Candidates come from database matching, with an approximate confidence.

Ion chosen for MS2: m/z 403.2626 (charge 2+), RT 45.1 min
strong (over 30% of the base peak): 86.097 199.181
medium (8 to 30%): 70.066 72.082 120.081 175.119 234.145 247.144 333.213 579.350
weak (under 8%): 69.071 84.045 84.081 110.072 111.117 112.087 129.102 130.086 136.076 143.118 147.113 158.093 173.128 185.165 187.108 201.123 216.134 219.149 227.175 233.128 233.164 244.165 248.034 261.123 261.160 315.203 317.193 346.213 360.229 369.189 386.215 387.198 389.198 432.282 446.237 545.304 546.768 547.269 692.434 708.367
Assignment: IIFVVSK (confidence 0.99)
Formula: C40H68N8O9
Calculated mass: 804.5109 Da
Precursor mass error: -0.3 ppm
Bonds covered: 6 of 6
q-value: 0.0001
Neutral mass: 804.511 Da
Order not fixed by the main ion series: none
Fragment matches: V immonium (72.08) | K-NH3 immonium (84.08) | L/I immonium (86.10) | F immonium (120.08) | y1-H2O (129.10) | y1-NH3 (130.09) | y1 (147.11) | VS internal (187.11) | a2 (199.18) | y2-H2O (216.13) | FV-CO internal (219.15) | b2 (227.18) | IF-CO internal (233.16) | y2 (234.15) | FV internal (247.14) | IF internal (261.16) | y3-H2O (315.20) | y3 (333.21) | FVV internal (346.21) | IFV internal (360.23) | y4 (432.28) | y5 (579.35) | y6 (692.43)

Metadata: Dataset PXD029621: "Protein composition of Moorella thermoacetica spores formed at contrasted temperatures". The sample derives from Moorella thermoacetica ATCC 39073. Recorded for this sample: strain: ATCC 39073; material: spores; treatment: sporulation at 55 °C; medium: meat liver agar; extract: total spore protein extract. Proteins were proteolysed with trypsin. The peptide ions were fragmented by HCD; the mass spectrometer was Exactive Plus.